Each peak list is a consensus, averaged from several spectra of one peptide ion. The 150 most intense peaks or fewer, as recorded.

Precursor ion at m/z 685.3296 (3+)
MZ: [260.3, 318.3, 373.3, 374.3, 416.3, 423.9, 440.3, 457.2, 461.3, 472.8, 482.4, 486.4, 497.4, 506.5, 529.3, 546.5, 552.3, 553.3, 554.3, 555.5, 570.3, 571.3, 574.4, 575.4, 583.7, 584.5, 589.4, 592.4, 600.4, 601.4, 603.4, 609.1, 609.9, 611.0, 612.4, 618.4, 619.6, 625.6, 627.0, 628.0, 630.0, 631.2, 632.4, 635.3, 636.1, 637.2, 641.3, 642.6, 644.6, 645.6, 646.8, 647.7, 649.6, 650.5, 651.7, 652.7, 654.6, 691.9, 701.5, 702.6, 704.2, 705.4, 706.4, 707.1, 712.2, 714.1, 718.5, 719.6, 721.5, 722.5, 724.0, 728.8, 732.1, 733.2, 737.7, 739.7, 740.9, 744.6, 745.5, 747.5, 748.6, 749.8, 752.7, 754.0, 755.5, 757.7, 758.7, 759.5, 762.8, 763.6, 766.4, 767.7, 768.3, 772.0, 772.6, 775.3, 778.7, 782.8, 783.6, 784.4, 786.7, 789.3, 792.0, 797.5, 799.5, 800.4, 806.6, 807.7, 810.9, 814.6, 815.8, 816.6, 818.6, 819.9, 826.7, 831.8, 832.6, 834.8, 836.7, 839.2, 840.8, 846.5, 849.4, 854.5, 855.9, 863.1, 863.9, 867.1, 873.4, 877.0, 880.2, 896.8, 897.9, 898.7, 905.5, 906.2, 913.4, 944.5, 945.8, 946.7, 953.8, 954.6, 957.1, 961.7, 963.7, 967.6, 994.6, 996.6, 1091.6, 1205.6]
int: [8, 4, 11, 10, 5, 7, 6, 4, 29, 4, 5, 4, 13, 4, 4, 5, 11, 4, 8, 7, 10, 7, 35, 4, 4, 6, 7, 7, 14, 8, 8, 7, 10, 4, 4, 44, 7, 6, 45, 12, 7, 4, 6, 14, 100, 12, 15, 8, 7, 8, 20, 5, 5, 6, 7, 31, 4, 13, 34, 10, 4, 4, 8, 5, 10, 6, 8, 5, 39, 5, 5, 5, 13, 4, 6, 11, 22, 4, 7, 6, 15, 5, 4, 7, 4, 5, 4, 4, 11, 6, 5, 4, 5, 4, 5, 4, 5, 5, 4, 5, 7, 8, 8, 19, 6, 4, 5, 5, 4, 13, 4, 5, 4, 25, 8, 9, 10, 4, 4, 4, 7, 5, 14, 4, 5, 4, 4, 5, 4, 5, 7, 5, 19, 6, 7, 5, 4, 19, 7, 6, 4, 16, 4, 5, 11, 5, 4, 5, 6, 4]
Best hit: S(ph)RLSYEQFNQFLSNIK [leaning]; SRLS(ph)YEQFNQFLSNIK [doubtful]
Marked peaks, taking the likeliest candidate: 618.4 b10-H3PO4++ | 721.5 y6+ | 574.4 y5+ | 652.7 precursor-H3PO4+++ | 461.3 y4+ | 740.9 b11++ | 944.5 b7+ | 797.5 b12++ | 897.9 b14++ | 954.6 b15++ | 748.6 b12-H3PO4++ | 849.4 y7+ or b14-H3PO4++ | 691.9 b11-H3PO4++ | 497.4 b8-H3PO4++ | 963.7 y8+ | 374.3 y3+ | 260.3 y2+ | 554.3 b9-H3PO4++ | 792.0 b13-H3PO4++ | 589.4 b5-H3PO4+ | 905.5 b15-H3PO4++ | 722.5 y6+ M+1 | 846.5 b7-H3PO4+ | 1205.6 b9+ | 575.4 y5+ M+1

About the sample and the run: Organism: Plasmodium falciparum. The fragments were produced by CID. Low-resolution MS/MS; allow 0.5 m/z on fragment masses.